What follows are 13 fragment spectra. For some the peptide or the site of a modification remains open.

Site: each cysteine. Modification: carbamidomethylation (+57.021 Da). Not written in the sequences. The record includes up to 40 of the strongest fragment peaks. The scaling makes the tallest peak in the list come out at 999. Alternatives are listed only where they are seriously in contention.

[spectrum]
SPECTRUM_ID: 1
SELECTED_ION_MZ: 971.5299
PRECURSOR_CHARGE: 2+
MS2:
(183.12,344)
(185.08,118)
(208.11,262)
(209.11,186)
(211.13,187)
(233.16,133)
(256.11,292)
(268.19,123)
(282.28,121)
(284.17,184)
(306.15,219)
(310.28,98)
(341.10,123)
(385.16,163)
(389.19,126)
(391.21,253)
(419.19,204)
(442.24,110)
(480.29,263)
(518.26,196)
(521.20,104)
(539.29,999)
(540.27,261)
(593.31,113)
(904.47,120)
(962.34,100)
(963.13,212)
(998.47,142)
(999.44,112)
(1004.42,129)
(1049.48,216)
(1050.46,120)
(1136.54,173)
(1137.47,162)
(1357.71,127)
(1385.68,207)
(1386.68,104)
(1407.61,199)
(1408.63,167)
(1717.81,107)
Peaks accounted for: no assignments
Sequence: none found

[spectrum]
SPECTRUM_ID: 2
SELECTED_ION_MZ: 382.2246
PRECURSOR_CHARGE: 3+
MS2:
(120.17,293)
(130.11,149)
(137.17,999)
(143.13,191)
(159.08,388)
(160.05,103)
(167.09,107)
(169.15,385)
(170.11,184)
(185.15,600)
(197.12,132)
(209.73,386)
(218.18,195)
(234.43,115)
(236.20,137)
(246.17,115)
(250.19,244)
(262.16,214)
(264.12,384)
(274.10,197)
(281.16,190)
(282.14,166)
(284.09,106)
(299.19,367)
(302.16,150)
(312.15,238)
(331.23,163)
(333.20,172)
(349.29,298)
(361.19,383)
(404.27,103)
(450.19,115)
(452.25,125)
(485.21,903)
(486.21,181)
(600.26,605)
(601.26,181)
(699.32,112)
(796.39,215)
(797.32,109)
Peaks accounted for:
- imm(W), 159.08
- y1-18, 167.09
- y1, 185.15
- b2, 250.19
- y2-18, 281.16
- y2, 299.19
- b3, 349.29
- y3, 485.21
- y3 13C, 486.21
- y4, 600.26
- y4 13C, 601.26
- y5, 699.32
- y6, 796.39
- y6 13C, 797.32
Sequence: IK[+8.0142]VPVDWNR[+10.0083]
Est. probability: 0.99
Competing matches: none found

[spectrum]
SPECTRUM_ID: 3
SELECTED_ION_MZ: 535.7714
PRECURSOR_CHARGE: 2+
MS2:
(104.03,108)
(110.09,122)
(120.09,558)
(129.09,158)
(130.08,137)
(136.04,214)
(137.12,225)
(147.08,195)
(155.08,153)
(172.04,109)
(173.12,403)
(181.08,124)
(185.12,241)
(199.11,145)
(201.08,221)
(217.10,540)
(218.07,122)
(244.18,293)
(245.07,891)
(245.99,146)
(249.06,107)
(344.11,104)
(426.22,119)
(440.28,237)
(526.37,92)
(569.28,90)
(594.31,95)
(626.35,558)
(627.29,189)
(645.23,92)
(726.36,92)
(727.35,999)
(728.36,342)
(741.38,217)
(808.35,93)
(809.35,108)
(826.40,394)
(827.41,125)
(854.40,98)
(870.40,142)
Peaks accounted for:
- y1, 185.12
- a2, 217.10
- b2, 245.07
- b3, 344.11
- y4, 440.28
- y5, 569.28
- y6, 626.35
- y6 13C, 627.29
- y7, 727.35
- y7 13C, 728.36
- y8, 826.40
- y8 13C, 827.41
Sequence: DEVTGEAALR[+10.0083]
Est. probability: 0.99
Competing matches: none found

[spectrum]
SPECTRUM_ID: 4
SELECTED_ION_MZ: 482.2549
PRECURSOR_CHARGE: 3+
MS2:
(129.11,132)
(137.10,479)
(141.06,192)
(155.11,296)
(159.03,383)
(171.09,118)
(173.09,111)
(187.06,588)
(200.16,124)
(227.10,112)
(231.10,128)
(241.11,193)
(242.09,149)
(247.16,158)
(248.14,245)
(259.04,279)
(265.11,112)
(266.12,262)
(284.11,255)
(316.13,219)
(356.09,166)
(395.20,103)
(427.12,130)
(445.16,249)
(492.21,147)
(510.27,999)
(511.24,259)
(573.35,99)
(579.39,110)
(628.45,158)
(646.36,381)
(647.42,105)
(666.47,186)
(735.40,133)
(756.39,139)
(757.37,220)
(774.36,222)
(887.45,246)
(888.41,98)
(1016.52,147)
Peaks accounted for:
- y1-18, 137.10
- y1, 155.11
- b2, 171.09
- y6(3+), 259.04
- y2-18, 266.12
- y2, 284.11
- y3-18, 395.20
- y4-18, 492.21
- y4, 510.27
- y4 13C, 511.24
- y9(2+), 573.35
- y5, 646.36
- y5 13C, 647.42
- y11(2+), 666.47
- y6-18, 756.39
- y6-17, 757.37
- y6, 774.36
- y7, 887.45
- y7 13C, 888.41
- y8, 1016.52
Sequence: IGEEEIQK[+8.0142]PEEK[+8.0142]
Est. probability: 0.99
Competing matches: none found

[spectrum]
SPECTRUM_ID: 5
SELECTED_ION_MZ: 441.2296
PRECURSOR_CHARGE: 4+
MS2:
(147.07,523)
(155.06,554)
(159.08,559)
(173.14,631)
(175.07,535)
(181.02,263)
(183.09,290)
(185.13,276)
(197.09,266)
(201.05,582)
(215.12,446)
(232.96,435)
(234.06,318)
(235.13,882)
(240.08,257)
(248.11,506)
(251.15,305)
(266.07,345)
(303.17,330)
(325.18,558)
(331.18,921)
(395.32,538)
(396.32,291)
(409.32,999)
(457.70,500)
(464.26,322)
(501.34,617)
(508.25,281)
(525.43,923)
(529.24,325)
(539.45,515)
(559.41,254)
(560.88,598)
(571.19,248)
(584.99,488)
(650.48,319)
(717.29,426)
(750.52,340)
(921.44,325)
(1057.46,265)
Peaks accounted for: no assignments
Sequence: unassigned

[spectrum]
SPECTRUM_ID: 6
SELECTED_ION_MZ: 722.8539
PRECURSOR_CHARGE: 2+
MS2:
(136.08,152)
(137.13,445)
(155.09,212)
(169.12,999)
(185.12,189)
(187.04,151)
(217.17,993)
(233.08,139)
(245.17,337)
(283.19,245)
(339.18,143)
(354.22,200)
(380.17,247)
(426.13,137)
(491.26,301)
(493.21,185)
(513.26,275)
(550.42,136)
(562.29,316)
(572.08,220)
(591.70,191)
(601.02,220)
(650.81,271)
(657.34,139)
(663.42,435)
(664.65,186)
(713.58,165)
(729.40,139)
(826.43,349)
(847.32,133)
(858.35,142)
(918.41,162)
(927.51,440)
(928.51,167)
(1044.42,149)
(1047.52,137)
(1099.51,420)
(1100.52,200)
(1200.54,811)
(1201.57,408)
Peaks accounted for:
- imm(Y), 136.08
- y1-18, 137.13
- y1, 155.09
- a2, 217.17
- b2, 245.17
- y3, 283.19
- y4, 354.22
- y5, 491.26
- y11(2+), 550.42
- y6, 562.29
- y12(2+), 601.02
- y13-18(2+), 657.34
- y7, 663.42
- y8, 826.43
- y9, 927.51
- y9 13C, 928.51
- y11, 1099.51
- y11 13C, 1100.52
- y12, 1200.54
- y12 13C, 1201.57
Sequence: LMTGDTYTAHAGAK[+8.0142]
Est. probability: 0.99
Competing matches: none found

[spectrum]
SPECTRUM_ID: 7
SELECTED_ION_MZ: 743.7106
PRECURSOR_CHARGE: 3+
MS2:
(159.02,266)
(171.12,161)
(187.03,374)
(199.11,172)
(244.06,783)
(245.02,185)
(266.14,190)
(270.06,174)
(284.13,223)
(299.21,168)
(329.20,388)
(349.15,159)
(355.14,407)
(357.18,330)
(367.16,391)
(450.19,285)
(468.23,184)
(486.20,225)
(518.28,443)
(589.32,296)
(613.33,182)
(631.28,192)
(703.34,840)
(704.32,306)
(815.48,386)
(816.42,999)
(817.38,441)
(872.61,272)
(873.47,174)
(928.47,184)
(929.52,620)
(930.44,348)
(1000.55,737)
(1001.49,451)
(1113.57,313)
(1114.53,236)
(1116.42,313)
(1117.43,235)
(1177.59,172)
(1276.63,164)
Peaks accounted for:
- a2, 159.02
- b2, 187.03
- b3, 244.06
- y2-18, 266.14
- y2, 284.13
- a4, 329.20
- y3, 355.14
- b4, 357.18
- b5-18 or b10-18(2+), 468.23
- b5, 486.20
- y4, 518.28
- y5, 589.32
- y6, 703.34
- y6 13C, 704.32
- y7, 816.42
- y7 13C, 817.38
- y16(2+), 872.61
- y17-17(2+) or y17-18(2+), 928.47
- y8, 929.52
- y8 13C, 930.44
- y9, 1000.55
- y9 13C, 1001.49
- y10, 1113.57
- y10 13C, 1114.53
- b11, 1116.42
- b11 13C, 1117.43
- y11, 1276.63
Sequence: DAGIEPGPDTYLALLNAYAEK[+8.0142]
Est. probability: 0.99
Competing matches: none found

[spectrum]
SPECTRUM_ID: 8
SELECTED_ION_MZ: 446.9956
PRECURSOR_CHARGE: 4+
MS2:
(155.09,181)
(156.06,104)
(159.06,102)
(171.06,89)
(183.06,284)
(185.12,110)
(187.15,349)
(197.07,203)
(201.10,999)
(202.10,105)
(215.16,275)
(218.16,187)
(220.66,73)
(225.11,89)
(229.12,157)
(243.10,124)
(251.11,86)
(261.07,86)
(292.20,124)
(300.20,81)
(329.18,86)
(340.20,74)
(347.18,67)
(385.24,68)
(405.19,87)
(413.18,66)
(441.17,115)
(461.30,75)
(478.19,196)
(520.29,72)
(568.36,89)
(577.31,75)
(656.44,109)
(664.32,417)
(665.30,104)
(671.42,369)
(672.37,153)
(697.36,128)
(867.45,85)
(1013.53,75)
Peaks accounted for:
- y1, 155.09
- a2, 215.16
- b2-18, 225.11
- b2, 243.10
- b3-18, 340.20
- y6(2+), 385.24
- b4-18, 441.17
- y4, 520.29
- y5, 656.44
- y11(2+), 664.32
- y7-17, 867.45
- y8, 1013.53
Sequence: ELDTVTLEDIK[+8.0142]EHVK[+8.0142]
Est. probability: 0.99
Competing matches: none found

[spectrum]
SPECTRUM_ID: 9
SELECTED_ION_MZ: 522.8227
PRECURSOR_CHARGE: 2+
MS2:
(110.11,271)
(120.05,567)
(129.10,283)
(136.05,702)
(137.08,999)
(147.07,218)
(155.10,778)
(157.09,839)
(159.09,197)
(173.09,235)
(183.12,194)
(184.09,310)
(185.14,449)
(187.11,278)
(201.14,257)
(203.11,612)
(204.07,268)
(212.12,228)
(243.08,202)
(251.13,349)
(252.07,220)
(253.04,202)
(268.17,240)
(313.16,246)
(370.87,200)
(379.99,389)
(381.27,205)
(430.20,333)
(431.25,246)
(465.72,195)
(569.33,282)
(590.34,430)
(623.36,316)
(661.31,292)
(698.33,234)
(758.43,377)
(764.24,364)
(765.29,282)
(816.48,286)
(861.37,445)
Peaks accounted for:
- y1-18, 137.08
- y1, 155.10
- a2, 201.14
- b2-17, 212.12
- y2, 268.17
- y3, 381.27
- y8(2+), 465.72
- y5, 623.36
- y7, 816.48
Sequence: NNGK[+8.0142]IELIK[+8.0142]
Est. probability: 0.99
Competing matches: none found

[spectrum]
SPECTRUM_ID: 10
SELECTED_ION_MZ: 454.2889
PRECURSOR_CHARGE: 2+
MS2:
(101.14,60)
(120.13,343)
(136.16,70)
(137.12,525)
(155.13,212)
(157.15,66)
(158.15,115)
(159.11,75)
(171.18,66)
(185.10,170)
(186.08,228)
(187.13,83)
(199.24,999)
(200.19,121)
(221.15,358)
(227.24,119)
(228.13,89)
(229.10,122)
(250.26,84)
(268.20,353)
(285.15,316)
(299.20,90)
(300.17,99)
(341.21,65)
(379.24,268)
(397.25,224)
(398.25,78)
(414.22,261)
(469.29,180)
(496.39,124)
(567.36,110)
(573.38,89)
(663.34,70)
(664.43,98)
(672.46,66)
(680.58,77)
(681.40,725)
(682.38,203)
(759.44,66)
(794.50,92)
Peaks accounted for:
- y1-18, 137.12
- y1, 155.13
- a2, 199.24
- b2, 227.24
- y2-18, 250.26
- y2, 268.20
- b3, 341.21
- y3-18, 379.24
- y3, 397.25
- y3 13C, 398.25
- y4, 496.39
- y5, 567.36
- y6-18, 663.34
- y6-17, 664.43
- y6, 681.40
- y6 13C, 682.38
- y7, 794.50
Sequence: LINAVELK[+8.0142]
Est. probability: 0.99
Competing matches: none found

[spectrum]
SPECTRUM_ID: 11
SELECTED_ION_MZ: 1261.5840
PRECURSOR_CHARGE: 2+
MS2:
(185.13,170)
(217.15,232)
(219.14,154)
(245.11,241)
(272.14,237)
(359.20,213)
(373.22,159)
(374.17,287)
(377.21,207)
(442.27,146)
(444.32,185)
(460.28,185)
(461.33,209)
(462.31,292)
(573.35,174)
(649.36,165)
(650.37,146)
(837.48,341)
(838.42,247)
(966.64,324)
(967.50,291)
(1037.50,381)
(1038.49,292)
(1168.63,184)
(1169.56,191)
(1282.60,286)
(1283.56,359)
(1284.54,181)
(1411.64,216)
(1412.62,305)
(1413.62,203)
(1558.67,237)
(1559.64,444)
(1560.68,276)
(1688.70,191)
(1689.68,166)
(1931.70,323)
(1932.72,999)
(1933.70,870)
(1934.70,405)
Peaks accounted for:
- y1, 185.13
- b2, 219.14
- b4-18, 359.20
- b4, 377.21
- y3-17, 444.32
- y3, 461.33
- a5, 462.31
- b6-18, 573.35
- y5, 649.36
- y7, 837.48
- y16(2+) or y8, 966.64
- y9, 1037.50
- y9 13C, 1038.49
- y10, 1168.63
- y11, 1282.60
- y12, 1411.64
- y13, 1558.67
- y16, 1931.70
Sequence: FATGITPFEFENMAESTGMYLR[+10.0083]
Est. probability: 0.99
Competing matches: none found

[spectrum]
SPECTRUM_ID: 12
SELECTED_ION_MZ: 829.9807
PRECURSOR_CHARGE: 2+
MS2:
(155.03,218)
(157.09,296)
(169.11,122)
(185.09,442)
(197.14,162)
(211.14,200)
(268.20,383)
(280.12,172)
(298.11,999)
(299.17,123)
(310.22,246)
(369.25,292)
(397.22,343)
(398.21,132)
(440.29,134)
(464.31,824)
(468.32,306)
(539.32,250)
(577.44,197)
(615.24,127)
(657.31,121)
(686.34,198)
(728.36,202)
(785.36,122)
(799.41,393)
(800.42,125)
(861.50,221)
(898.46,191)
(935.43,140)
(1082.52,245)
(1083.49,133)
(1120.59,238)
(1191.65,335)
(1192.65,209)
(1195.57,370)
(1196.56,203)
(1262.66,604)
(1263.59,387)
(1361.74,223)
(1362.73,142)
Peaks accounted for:
- y1, 155.03
- a2, 157.09
- b2, 185.09
- y2, 268.20
- b3-18, 280.12
- b3, 298.11
- a4, 369.25
- b4, 397.22
- b4 13C, 398.21
- a5, 440.29
- y4, 464.31
- b5, 468.32
- b6, 539.32
- y5, 577.44
- y7, 861.50
- b9, 935.43
- b10, 1082.52
- b10 13C, 1083.49
- y9, 1120.59
- y10, 1191.65
- y10 13C, 1192.65
- b11, 1195.57
- b11 13C, 1196.56
- y11, 1262.66
- y11 13C, 1263.59
- y12, 1361.74
- y12 13C, 1362.73
Sequence: SPLVAAMQHFLPVLK[+8.0142]
Est. probability: 0.99
Competing matches: none found

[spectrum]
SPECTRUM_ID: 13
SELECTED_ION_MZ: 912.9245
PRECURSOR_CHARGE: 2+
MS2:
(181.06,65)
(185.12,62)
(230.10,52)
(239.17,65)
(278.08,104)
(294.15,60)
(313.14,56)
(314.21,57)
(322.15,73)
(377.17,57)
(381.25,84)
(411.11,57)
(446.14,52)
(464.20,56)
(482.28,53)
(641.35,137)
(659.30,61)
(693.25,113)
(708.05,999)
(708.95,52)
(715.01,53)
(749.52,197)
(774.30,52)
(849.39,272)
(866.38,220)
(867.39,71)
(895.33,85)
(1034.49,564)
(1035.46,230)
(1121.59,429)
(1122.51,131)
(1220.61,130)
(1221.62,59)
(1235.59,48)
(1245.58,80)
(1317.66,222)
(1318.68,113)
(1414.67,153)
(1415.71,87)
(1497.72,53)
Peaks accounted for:
- y1, 185.12
- b2, 230.10
- b3-98, 313.14
- y2, 314.21
- b3, 411.11
- y5, 641.35
- y12(2+), 659.30
- b7-98, 693.25
- y13(2+), 708.05
- y14-98(2+), 749.52
- b7-17, 774.30
- y7-17, 849.39
- y7, 866.38
- y7 13C, 867.39
- y9, 1034.49
- y9 13C, 1035.46
- y10, 1121.59
- y10 13C, 1122.51
- y11, 1220.61
- y11 13C, 1221.62
- y12, 1317.66
- y12 13C, 1318.68
- y13, 1414.67
- y13 13C, 1415.71
- y14-98, 1497.72
Sequence: TQT[+79.9663]PPVSPAPQPTEER[+10.0083]
Est. probability: 0.98
Competing matches: none found

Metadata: Organism: Homo sapiens. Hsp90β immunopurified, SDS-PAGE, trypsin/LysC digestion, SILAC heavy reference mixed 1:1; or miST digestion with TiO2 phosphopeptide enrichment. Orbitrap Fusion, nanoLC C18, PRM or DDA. The data come from Orbitrap Fusion. Fragment tolerance: 0.5 m/z.